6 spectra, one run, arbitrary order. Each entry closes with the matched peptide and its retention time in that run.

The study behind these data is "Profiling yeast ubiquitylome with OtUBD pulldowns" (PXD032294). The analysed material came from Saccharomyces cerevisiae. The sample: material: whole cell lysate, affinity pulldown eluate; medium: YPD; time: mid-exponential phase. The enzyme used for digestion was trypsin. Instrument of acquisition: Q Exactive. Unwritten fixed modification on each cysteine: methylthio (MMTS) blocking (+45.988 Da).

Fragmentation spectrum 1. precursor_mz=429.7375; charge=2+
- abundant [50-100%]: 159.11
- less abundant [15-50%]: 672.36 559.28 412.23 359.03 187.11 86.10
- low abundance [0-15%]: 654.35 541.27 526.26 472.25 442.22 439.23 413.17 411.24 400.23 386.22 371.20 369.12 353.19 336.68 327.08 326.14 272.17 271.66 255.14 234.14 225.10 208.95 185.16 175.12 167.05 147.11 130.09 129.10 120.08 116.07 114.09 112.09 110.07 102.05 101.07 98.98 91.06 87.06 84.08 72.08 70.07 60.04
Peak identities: 60.04 a1, 72.08 V immonium, 84.08 K-NH3 immonium, 86.10 L/I immonium, 110.07 H immonium, 129.10 y1-H2O, 130.09 y1-NH3, 147.11 y1, 159.11 a2, 187.11 b2, 225.10 int HS, 234.14 y2, 326.14 int STH, 336.68 y6(2+), 353.19 y3-H2O, 371.20 y3, 386.22 y7(2+), 413.17 int STHS, 439.23 int LSTH, 472.25 y4, 541.27 y5-H2O, 559.28 y5, 654.35 y6-H2O, 672.36 y6
Rank 1: SVLSTHSK - high
Retention time: 24.2 min

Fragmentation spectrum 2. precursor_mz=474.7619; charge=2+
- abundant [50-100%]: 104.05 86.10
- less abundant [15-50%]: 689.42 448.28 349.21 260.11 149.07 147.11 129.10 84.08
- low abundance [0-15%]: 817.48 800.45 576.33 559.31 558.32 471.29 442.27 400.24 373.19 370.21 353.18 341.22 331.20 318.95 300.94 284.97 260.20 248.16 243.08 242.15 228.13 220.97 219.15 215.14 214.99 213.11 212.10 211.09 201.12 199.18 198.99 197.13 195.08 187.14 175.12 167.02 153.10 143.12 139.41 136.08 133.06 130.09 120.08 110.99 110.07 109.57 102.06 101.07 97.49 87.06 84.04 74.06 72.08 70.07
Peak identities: 72.08 V immonium, 74.06 T immonium, 84.04 Q-NH3 immonium, 84.08 K-NH3 immonium, 86.10 L/I immonium, 101.07 Q immonium, 104.05 M immonium, 129.10 y1-H2O, 130.09 y1-NH3, 147.11 y1, 201.12 int VT, 228.13 int QV, 242.15 int QL, 243.08 b2-NH3, 248.16 y2, 260.11 b2, 331.20 y3-H2O, 341.22 int LQV, 349.21 y3, 370.21 int QLQ, 373.19 b3, 400.24 y7-H2O(2+), 442.27 int LQVT, 448.28 y4, 558.32 y5-H2O, 559.31 y5-NH3, 576.33 y5, 689.42 y6, 800.45 y7-NH3, 817.48 y7
Rank 1: MQLQVTTK - high
Retention time: 56.1 min

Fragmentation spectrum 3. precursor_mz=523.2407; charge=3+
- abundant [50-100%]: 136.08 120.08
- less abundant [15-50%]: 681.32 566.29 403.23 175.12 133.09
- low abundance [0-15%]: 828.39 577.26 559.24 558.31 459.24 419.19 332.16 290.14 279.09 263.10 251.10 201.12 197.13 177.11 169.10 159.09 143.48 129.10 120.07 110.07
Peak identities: 120.08 F immonium, 136.08 Y immonium, 169.10 int PA, 175.12 y1, 251.10 int YS, 263.10 int FD, 290.14 y2, 332.16 y5-H2O(2+), 403.23 y3, 419.19 b4, 559.24 b6-H2O, 566.29 y4, 577.26 b6, 681.32 y5, 828.39 y6
Rank 1: SPAYSAYFDYLDR - high
Retention time: 131.9 min

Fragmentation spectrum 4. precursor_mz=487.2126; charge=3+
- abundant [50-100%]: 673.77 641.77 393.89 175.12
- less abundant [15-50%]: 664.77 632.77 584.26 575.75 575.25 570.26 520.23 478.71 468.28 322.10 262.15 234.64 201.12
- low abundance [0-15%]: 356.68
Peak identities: 175.12 y1, 201.12 a2, 234.64 y3(2+), 356.68 y5(2+), 468.28 y3, 478.71 y7(2+), 641.77 y10-CH4SO(2+), 664.77 y10-H2O(2+), 673.77 y10(2+)
Rank 1: IDQM[Oxidation]EDEDHRR - high
Retention time: 17.7 min

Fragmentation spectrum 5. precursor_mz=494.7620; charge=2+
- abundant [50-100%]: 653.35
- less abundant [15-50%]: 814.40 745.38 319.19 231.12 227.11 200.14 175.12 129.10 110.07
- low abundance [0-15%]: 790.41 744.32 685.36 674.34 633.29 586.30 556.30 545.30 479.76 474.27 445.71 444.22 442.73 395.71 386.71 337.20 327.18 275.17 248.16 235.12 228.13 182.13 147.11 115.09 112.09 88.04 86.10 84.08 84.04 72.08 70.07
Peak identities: 72.08 V immonium, 84.04 E-H2O immonium, 112.09 R-NH3 immonium, 175.12 y1, 227.11 b2-NH3, 442.73 y8-NH3(2+), 444.22 b4, 474.27 y4, 545.30 y5, 586.30 b6, 674.34 y6, 685.36 b7, 745.38 y7, 814.40 b8
Rank 1: SRAEAAVER - high
Probably mixed in: AKHPHLMR (2+, m/z 495.28): 200.14 b2, 337.20 b3, 556.30 y4, 653.35 y5, 790.41 y6
Retention time: 21.4 min

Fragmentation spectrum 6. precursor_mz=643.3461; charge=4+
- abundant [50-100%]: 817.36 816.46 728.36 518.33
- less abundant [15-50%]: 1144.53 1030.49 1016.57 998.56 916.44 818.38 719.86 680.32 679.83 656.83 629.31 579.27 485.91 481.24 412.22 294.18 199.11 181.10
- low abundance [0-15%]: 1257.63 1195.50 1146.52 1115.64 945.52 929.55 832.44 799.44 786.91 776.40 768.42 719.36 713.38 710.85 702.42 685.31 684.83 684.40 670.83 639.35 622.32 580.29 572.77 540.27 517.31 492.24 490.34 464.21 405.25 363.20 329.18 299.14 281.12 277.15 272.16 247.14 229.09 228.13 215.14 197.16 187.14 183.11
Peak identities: 181.10 int PT-H2O, 187.14 int TI-CO, 199.11 int PT, 215.14 int TI, 228.13 int NI, 229.09 int NN, 277.15 int YL, 281.12 int PSN-H2O, 299.14 int PSN, 363.20 y3, 405.25 b3, 412.22 int LPSN, 485.91 y13(3+), 490.34 a4, 492.24 y4, 518.33 b4, 540.27 int PTINN, 572.77 y10(2+), 579.27 y5, 629.31 y11(2+), 639.35 int PTINNV, 670.83 y12-H2O(2+), 679.83 y12(2+), 680.32 y6, 684.40 b6-H2O, 702.42 b6, 719.36 y13-H2O(2+), 719.86 y13-NH3(2+), 728.36 y13(2+), 799.44 b7-NH3, 816.46 b7, 916.44 y8, 929.55 b8, 998.56 b9-H2O, 1016.57 b9, 1030.49 y9, 1115.64 b10, 1144.53 y10, 1257.63 y11
Rank 1: KYLLPSNISVPTINNVHTSESTR - high
Retention time: 117.3 min